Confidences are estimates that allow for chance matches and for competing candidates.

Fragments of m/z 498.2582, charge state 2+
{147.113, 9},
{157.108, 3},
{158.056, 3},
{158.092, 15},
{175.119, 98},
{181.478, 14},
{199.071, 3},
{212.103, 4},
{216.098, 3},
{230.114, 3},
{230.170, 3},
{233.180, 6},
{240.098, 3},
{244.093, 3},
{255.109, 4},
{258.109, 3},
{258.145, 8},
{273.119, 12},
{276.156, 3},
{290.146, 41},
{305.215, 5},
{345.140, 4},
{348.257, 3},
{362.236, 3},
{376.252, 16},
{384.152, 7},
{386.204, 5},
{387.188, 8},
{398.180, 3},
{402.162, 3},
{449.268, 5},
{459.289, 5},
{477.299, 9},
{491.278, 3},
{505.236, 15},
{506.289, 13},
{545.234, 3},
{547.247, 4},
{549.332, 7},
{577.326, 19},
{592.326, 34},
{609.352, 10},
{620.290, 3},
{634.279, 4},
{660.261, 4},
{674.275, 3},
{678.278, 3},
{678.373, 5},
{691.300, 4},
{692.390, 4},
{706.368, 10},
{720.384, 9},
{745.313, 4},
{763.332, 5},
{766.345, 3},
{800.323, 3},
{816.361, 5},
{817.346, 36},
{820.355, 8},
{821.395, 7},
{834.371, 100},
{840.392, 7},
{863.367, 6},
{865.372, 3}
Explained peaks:
157.108 y1-H2O
158.092 y1-NH3
175.119 y1
216.098 SGA internal
240.098 GAE-H2O internal
258.109 GAE internal
273.119 y2-NH3
290.146 y2
305.215 tag ion
345.140 SGAE internal
362.236 b1
402.162 y3-NH3
449.268 b2
506.289 b3
547.247 y5
549.332 a4
577.326 b4
634.279 y6
678.373 a5
706.368 b5
821.395 b6
Ranking:
1. (+304.21)-GSGAEDR 99%
PTMs: a TMTpro tag on the N-terminus
Error: +1.4 ppm
Backbone bonds with an ion: 6 of 6
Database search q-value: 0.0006

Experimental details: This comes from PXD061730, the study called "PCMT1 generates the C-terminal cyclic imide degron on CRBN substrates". Organisms in this study: Homo sapiens and Mus musculus. Peptides were produced with trypsin as the protease. Fragmentation by HCD; spectra measured on Orbitrap Eclipse.